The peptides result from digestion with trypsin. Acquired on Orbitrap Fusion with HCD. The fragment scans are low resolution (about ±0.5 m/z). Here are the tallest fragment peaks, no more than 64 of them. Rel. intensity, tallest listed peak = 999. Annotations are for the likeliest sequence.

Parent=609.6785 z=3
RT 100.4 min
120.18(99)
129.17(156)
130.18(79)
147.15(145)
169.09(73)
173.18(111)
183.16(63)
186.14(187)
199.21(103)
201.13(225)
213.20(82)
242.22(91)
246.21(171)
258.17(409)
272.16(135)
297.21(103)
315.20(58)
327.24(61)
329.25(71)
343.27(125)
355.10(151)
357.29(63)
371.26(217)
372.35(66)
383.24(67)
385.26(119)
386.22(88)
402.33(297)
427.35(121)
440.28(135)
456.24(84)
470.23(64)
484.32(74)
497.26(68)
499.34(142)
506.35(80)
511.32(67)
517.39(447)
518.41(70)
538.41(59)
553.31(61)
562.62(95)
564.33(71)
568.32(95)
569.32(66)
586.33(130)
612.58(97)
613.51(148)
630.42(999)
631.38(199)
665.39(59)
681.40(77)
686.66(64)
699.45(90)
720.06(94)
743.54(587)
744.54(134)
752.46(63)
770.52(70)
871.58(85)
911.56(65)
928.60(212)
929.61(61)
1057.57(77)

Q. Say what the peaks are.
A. 129.17 -> y1-H2O, 147.15 -> y1, 173.18 -> y3^2+, 186.14 -> b4^2+, 246.21 -> y2, 258.17 -> b3, 327.24 -> y3-H2O, 343.27 -> a4, 371.26 -> b4, 385.26 -> y4-NH3, 402.33 -> y4, 499.34 -> b5, 517.39 -> y5, 518.41 -> y5 M+1, 568.32 -> b6-H2O, 586.33 -> b6, 612.58 -> y12-H2O^2+, 630.42 -> y6, 631.38 -> y6 M+1, 681.40 -> b7-H2O, 699.45 -> b7, 720.06 -> y14-H2O^2+, 743.54 -> y7, 744.54 -> y7 M+1, 752.46 -> b8-H2O, 770.52 -> b8, 871.58 -> y8, 911.56 -> y9-NH3, 928.60 -> y9, 929.61 -> y9 M+1, 1057.57 -> y10

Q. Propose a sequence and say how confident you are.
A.
  SGLIQSLAEGQIIDGVVK (confidence 0.99)

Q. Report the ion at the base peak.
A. Peak at m/z 630.42, assigned y6: the last 6 residues (IDGVVK), charge 1+.

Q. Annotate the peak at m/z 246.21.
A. Peak m/z 246.21 -> y2: the last 2 residues (VK), charge 1+.

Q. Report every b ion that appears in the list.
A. b3, b4, b5, b6, b7 and b8.

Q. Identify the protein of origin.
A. 30S ribosomal protein S1 (rpsA, A0A147J5T8, Sphingomonas sanguinis), residues 190 to 207; the same sequence is also encoded elsewhere (other genes: 2).